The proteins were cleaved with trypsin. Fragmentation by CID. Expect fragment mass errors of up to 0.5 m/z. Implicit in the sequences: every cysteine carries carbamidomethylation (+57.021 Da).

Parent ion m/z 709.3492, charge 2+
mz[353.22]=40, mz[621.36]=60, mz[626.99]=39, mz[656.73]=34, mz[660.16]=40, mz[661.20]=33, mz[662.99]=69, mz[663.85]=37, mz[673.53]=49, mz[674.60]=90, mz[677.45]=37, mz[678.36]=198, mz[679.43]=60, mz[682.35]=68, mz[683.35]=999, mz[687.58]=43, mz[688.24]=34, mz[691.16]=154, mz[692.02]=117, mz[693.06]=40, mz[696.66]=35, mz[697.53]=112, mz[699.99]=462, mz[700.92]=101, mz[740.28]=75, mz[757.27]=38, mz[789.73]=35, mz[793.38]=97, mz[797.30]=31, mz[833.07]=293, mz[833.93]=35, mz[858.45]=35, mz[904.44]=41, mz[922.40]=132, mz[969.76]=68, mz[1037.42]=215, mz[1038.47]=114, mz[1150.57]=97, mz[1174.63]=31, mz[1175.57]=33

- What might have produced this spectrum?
  GPLLDEDGPSYVR
Chance of being right: 99%
Other possibilities: none

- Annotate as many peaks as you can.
  621.36 [y5], 678.36 [y6], 793.38 [y7], 922.40 [y8], 1037.42 [y9], 1150.57 [y10], 740.28 [b7], 797.30 [b8], 904.44 [y8-H2O], 353.22 [a4], 699.99 [p-H2O++], 679.43 [y6 M+1], 1038.47 [y9 M+1]

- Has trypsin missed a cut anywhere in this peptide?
  There are none.